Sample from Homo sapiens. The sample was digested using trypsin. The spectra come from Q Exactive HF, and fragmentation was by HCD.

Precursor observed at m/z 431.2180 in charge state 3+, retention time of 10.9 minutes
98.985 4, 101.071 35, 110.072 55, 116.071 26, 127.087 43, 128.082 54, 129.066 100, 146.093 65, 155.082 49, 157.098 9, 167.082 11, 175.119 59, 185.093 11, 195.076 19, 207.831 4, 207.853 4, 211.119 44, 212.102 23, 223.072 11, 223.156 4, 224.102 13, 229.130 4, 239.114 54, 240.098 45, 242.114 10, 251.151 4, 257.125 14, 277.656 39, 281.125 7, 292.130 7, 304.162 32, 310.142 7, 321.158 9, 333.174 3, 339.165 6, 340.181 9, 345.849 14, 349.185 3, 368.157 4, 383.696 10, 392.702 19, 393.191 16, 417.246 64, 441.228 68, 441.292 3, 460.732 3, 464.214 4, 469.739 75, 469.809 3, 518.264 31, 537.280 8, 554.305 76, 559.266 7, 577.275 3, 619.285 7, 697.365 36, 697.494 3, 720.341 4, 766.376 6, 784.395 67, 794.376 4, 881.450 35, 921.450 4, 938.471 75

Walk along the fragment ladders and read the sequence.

The 3+ precursor ion, m/z 431.2180, has neutral mass 1290.632 Da.

We read the y series from the C-terminus, starting from water plus a proton (19.018):
y1 175.119: +156.101 = R
y2 304.162: +129.043 = E
y3 417.246: +113.084 = L/I
y4 554.305: +137.059 = H
y5 697.365: +143.060 = E(+14.02)
y6 784.395: +87.030 = S
y7 881.450: +97.055 = P
y8 938.471: +57.021 = G
From the last y ion to the whole peptide (MH+): 353.17 = a gap, not read here

The steps fix <353.17>GPSE(+14.02)HLER, where a mass stands for residues that they leave open. Any L could be I.

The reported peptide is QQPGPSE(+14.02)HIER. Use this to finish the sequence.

QQP accounts for the 353.17 gap (calc. 353.170).
Total: 1290.632 Da calculated, 1290.632 Da from the precursor.

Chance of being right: 0.90
Interpreted peaks: 554.305 y4 | 469.739 y8++ | 938.471 y8 | 441.228 y7++ | 784.395 y6 | 417.246 y3 | 175.119 y1 | 110.072 imm H | 239.114 b2-H2O | 155.082 int(PG) | 240.098 b2-NH3 | 127.087 int(PG-CO) | 277.656 y4++ | 697.365 y5 | 101.071 a1 | 881.450 y7 | 304.162 y2 | 518.264 y9++ | 392.702 y6++ | 393.191 b4-H2O | 257.125 b2 | 224.102 int(GPS-H2O) | 185.093 int(PS) | 167.082 int(PS-H2O) | 383.696 y6-H2O++ | 242.114 int(GPS) | 157.098 int(PS-CO) | 340.181 y5-H2O++ | 537.280 y4-NH3 | 619.285 int(PGPSE(+14.02)H) | 559.266 b10++ | 281.125 int(E(+14.02)H) | 339.165 int(PGPS) | 251.151 int(HI) | 229.130 a2 | 368.157 int(SE(+14.02)H) | 223.156 int(HI-CO) | 921.450 y8-NH3 | 460.732 y8-H2O++ | 577.275 b6-H2O | 349.185 y5++